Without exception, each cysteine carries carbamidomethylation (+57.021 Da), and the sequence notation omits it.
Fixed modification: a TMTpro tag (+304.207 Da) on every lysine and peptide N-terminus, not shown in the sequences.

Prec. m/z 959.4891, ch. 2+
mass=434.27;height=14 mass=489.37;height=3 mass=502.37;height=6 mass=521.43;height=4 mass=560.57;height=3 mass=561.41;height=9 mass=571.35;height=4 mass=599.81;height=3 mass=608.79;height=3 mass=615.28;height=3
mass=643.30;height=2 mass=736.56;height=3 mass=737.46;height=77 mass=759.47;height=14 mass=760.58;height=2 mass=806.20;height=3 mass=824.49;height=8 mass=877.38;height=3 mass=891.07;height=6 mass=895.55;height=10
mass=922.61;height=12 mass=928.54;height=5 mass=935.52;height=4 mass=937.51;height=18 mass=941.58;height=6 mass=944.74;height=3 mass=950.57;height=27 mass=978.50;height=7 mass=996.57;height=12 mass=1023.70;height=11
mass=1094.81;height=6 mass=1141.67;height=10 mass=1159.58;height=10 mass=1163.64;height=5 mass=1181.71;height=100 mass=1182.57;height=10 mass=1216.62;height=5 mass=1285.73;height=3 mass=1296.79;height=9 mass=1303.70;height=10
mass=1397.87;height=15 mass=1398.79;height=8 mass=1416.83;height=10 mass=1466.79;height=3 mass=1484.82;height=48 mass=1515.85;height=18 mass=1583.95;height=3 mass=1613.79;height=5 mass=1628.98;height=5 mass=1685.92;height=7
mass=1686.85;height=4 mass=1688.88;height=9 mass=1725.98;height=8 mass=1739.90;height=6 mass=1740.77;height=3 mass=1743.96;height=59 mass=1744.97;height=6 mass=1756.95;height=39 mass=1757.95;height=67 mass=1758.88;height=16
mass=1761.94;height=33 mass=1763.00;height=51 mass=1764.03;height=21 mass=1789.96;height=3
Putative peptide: ESTDSATYGSLVIDR, probability 99%
Elemental formula: C75[13C]7H133N19[15N]2O31 | Calculated monoisotopic mass: 1916.9652 Da | Error: -0.8 ppm | Cleavages seen: 14 of 14 | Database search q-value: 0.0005 | Species: Streptomyces venezuelae | Measured neutral mass: 1916.964 Da | Residues the ladder does not order: none
Assignments:
mass=434.27;height=14(b1) mass=489.37;height=3(?) mass=502.37;height=6(y4) mass=521.43;height=4(b2) mass=560.57;height=3(?) mass=561.41;height=9(?) mass=571.35;height=4(?) mass=599.81;height=3(?) mass=608.79;height=3(?) mass=615.28;height=3(?)
mass=643.30;height=2(?) mass=736.56;height=3(?) mass=737.46;height=77(b4) mass=759.47;height=14(y7) mass=760.58;height=2(y7 13C) mass=806.20;height=3(?) mass=824.49;height=8(b5) mass=877.38;height=3(b6-H2O) mass=891.07;height=6(?) mass=895.55;height=10(b6)
mass=922.61;height=12(y8) mass=928.54;height=5(?) mass=935.52;height=4(?) mass=937.51;height=18(?) mass=941.58;height=6(?) mass=944.74;height=3(?) mass=950.57;height=27(p-H2O++) mass=978.50;height=7(b7-H2O) mass=996.57;height=12(b7) mass=1023.70;height=11(y9)
mass=1094.81;height=6(y10) mass=1141.67;height=10(b8-H2O) mass=1159.58;height=10(b8) mass=1163.64;height=5(y11-H2O) mass=1181.71;height=100(y11) mass=1182.57;height=10(y11 13C) mass=1216.62;height=5(b9) mass=1285.73;height=3(b10-H2O) mass=1296.79;height=9(y12) mass=1303.70;height=10(b10)
mass=1397.87;height=15(y13) mass=1398.79;height=8(?) mass=1416.83;height=10(b11) mass=1466.79;height=3(y14-H2O) mass=1484.82;height=48(y14) mass=1515.85;height=18(b12) mass=1583.95;height=3(?) mass=1613.79;height=5(?) mass=1628.98;height=5(b13) mass=1685.92;height=7(?)
mass=1686.85;height=4(?) mass=1688.88;height=9(?) mass=1725.98;height=8(b14-H2O) mass=1739.90;height=6(?) mass=1740.77;height=3(?) mass=1743.96;height=59(b14) mass=1744.97;height=6(b14 13C) mass=1756.95;height=39(?) mass=1757.95;height=67(?) mass=1758.88;height=16(?)
mass=1761.94;height=33(?) mass=1763.00;height=51(?) mass=1764.03;height=21(?) mass=1789.96;height=3(?)

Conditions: Derived from Streptomyces venezuelae. The study asks how the response regulator MtrA controls development in Streptomyces venezuelae, whose deletion mutant is bald on R2YE but sporulates on MYM agar. Wild-type and mtrA deletion strains were grown on MYM or R2YE (without glucose) agar and compared by TMT-multiplexed proteomics. Sample details: strain: NRRL B-65442; material: mycelium from agar colonies; time: 5 days; mixed channels: wild type and mtrA deletion, each on MYM agar and R2YE agar; genome: NZ_CP018074.1. Proteins were proteolysed with trypsin. MS instrument: Orbitrap Eclipse | fragmentation: CID. Low-resolution MS/MS; allow 0.5 m/z on fragment masses.